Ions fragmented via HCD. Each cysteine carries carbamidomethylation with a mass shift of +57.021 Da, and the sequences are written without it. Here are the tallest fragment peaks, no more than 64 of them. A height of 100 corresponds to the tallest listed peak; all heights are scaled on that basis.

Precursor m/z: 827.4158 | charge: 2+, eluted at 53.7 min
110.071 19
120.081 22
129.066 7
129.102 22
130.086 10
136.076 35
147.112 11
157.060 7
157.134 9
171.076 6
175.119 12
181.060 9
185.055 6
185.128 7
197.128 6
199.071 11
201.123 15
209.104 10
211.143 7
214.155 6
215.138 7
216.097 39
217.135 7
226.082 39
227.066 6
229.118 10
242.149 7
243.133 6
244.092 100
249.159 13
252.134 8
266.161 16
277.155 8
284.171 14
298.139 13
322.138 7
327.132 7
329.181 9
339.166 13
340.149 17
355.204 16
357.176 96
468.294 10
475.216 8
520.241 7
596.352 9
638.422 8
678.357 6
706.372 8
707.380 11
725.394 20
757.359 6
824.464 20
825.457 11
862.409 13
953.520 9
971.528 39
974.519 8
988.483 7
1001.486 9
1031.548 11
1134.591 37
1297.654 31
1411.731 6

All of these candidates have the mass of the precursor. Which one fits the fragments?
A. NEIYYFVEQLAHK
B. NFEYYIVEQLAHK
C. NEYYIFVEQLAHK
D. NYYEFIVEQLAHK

Best fit: A
Matching b and y ions: 12 for A, 7 for B, 9 for C and 7 for D.

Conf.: secure
Matched peaks: 244.09 [b2]; 357.18 [b3]; 226.08 [b2-H2O]; 216.10 [a2]; 971.53 [y8]; 1134.59 [y9]; 136.08 [Imm-Y]; 1297.65 [y10]; 129.10 [y1-H2O]; 120.08 [Imm-F]; 824.46 [y7]; 725.39 [y6]; 110.07 [Imm-H]; 340.15 [b3-NH3]; 266.16 [y2-H2O]; 201.12 [internal VE-CO]; 284.17 [y2]; 339.17 [b3-H2O]; 249.16 [internal IY-CO]; 707.38 [y6-H2O]; 147.11 [y1]; 209.10 [internal AH]; 468.29 [y4]; 130.09 [y1-NH3]; 229.12 [internal VE]; 953.52 [y8-H2O]; 157.13 [internal LA-CO]; 596.35 [y5]; 329.18 [a3]; 277.16 [internal IY]; 520.24 [b4]; 327.13 [internal YY]; 185.13 [internal LA]; 215.14 [internal EI-CO]; 242.15 [internal QL]; 227.07 [b2-NH3]; 214.16 [internal QL-CO]; 243.13 [internal EI]